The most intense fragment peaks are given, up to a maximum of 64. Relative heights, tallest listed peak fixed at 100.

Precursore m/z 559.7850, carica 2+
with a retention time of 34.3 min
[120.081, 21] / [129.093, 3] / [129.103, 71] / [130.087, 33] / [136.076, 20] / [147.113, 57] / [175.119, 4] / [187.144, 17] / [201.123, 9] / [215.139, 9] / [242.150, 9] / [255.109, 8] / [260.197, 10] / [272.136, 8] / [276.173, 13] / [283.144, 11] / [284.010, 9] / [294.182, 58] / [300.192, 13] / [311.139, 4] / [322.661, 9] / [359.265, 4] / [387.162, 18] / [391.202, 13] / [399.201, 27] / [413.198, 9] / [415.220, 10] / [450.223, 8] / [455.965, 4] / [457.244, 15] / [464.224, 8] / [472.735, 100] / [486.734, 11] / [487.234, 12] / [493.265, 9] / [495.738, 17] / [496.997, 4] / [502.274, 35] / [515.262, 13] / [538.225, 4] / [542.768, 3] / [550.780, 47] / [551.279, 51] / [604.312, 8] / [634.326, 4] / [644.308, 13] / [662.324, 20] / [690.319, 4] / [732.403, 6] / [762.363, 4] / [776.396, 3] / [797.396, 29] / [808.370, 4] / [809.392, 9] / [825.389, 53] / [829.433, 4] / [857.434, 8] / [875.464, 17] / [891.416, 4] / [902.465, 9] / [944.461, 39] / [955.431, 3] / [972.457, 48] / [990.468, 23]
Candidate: DRDKFYFK, probability 0.99
Modifications: none
Elemental formula: C53H75N13O14
Error: -0.2 ppm
Intensity explained: 68%
Cleavages seen: 7 of 7
Species: Homo sapiens
Fragment annotation: 120.081: imm(F); 129.103: y1-18; 130.087: y1-17; 136.076: imm(Y); 147.113: y1; 255.109: b2-17; 272.136: b2; 276.173: y2-18; 283.144: FY-28 internal; 294.182: y2; 311.139: FY internal; 322.661: b5-18^2; 387.162: b3; 413.198: b6^2; 415.220: y6-18^2; 457.244: y3; 486.734: b7^2; 487.234: b7^2 13C; 493.265: y7-18^2; 502.274: y7^2; 515.262: b4; 550.780: parent-18^2; 551.279: parent-18^2 13C; 604.312: y4; 644.308: b5-18; 662.324: b5; 732.403: y5; 797.396: a6; 808.370: b6-17; 825.389: b6; 829.433: y6-18; 944.461: a7; 955.431: b7-17; 972.457: b7

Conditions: Sample organism: Homo sapiens. Protease: trypsin. Fragmentation type: HCD.